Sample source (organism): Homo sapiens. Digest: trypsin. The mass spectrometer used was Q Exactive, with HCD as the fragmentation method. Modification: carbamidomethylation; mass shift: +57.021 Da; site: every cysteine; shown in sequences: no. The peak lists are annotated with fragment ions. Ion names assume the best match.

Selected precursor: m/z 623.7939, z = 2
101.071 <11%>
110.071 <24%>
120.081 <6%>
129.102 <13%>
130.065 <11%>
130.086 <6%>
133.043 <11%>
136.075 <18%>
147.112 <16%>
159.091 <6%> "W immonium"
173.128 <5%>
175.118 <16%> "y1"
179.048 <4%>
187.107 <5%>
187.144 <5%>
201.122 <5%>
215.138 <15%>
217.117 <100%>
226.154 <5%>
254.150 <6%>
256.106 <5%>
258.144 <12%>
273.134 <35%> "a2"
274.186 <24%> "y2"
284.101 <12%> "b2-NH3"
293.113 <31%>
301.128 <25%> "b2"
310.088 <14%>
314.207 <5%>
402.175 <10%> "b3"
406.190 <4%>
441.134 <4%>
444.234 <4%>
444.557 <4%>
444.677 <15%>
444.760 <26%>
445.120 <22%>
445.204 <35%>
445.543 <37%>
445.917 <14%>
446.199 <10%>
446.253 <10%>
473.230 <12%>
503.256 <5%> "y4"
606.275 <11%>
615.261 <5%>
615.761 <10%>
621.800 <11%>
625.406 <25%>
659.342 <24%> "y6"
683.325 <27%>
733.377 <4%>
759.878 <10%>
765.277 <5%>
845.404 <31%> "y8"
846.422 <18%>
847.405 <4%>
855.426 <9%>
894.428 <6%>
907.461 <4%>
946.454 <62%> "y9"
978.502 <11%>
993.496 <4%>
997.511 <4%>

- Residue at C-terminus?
  R = arginine.

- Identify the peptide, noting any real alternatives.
  NWTGEGVNDVR (confidence 99%)

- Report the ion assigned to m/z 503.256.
  m/z 503.256 is labelled y4, which refers to the last 4 residues (NDVR), charge 1+.

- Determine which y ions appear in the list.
  y1, y2, y4, y6, y8 and y9.

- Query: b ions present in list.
  b2 and b3.

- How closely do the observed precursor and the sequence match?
  Error in ppm: -0.5 (calculated m/z 623.7942).